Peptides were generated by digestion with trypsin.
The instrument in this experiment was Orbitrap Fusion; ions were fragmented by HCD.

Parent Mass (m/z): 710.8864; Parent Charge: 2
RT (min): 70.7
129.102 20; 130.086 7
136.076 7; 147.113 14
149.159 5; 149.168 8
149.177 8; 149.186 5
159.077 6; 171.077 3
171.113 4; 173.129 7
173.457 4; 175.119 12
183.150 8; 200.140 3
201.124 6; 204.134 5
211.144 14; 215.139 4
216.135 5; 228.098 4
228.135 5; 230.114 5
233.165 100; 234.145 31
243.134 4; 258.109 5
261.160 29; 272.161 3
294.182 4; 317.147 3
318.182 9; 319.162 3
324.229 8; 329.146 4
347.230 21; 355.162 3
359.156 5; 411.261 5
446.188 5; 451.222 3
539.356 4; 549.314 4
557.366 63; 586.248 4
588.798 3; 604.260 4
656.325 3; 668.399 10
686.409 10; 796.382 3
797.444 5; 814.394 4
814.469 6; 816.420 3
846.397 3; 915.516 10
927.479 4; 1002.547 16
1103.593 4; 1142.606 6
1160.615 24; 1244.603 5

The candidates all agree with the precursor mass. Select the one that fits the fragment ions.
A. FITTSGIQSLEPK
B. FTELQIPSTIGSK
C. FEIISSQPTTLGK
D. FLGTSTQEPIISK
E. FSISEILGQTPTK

(D)

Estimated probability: 99%
Fragment ions: 147.113: y1; 234.145: y2; 347.230: y3; 557.366: y5; 686.409: y6; 814.469: y7; 915.516: y8; 1002.547: y9; 1103.593: y10; 1160.615: y11; 261.160: b2; 318.182: b3; 129.102: y1-H2O; 130.086: y1-NH3; 216.135: y2-H2O; 539.356: y5-H2O; 668.399: y6-H2O; 797.444: y7-NH3; 1142.606: y11-H2O; 846.397: b8-H2O; 233.165: a2; 159.077: internal GT; 171.113: internal LG; 173.129: internal IS-CO; 183.150: internal PI-CO; 201.124: internal IS; 211.144: internal PI; 230.114: internal TQ; 258.109: internal QE; 272.161: internal LGT; 317.147: internal STQ; 324.229: internal PII; 355.162: internal QEP; 359.156: internal TQE; 411.261: internal PIIS; 446.188: internal STQE